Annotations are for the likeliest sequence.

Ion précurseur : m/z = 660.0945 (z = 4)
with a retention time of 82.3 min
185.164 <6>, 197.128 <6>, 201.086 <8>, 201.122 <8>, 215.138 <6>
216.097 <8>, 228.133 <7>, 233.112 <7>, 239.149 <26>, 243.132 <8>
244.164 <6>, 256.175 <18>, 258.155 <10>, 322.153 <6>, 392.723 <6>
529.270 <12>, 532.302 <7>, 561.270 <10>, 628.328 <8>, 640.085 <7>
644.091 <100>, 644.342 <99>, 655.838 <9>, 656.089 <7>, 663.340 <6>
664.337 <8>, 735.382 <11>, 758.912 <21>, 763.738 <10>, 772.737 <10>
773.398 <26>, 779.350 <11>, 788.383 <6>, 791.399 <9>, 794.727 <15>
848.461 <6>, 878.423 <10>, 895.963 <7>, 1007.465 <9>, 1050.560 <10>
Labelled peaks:
m/z 322.153: y2 +M(+15.99)R
m/z 561.270: y9^2
m/z 794.727: y20^3
m/z 256.175: b2 +VR
m/z 532.302: b9^2
m/z 758.912: b13^2
m/z 772.737: b20^3
m/z 258.155: y2-64
m/z 529.270: y9-64^2
m/z 239.149: b2-17
m/z 644.091: precursor-64^4
m/z 655.838: precursor-17^4
m/z 644.342: precursor-64^4 iso1
m/z 656.089: precursor-17^4 iso1
Peptide call: VRPPLEQSRPLQDSADRLQEM(+15.99)R (possible, 60%)
Observed mass: 2636.349 Da

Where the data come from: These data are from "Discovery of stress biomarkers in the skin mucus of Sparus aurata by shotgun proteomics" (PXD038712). Species: Sparus aurata. Skin mucus diluted, solubilised with DTT/EDTA buffer, cleaned up with a 2D clean-up kit, SP3 preparation, trypsin/LysC digestion; nanoLC C18 (50 cm) on Q Exactive, positive DDA top-10 HCD. Peptides were produced with trypsin as the protease. Spectra from Q Exactive.